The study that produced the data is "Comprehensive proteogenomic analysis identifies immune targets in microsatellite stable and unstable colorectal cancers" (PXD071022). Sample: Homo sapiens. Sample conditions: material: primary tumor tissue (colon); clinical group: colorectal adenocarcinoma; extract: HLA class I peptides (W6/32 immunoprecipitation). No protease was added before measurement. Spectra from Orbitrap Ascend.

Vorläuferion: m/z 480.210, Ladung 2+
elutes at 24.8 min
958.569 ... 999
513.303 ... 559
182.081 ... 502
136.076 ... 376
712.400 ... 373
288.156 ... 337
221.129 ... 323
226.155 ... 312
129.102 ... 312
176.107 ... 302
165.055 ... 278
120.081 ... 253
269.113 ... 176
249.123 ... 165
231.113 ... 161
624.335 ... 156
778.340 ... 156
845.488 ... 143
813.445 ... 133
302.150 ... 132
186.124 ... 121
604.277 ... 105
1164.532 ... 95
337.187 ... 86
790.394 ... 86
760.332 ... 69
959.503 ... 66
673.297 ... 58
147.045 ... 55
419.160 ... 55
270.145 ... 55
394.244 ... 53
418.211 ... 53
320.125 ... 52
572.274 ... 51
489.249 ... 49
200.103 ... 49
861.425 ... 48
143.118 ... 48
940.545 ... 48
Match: GKTMADSSY
Probability: 0.99
Competing matches: nothing close
PTMs: none
Chemical formula: C39H62N10O16S
Bonds covered: 6 of 8
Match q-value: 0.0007
Neutral mass: 958.405 Da
Explained peaks:
imm. Y 136.076
y1 182.081
b2 186.124
y2 269.113
b3-NH3 270.145
b4 418.211
TMAD internal 419.160
b5 489.249
b6 604.277
b7-H2O 673.297
b8-H2O 760.332
b8 778.340
Probably co-isolated: FTAQPKPAT (2+), giving b2 249.123, y3 288.156, y5 513.303, y7 712.400, y8 813.445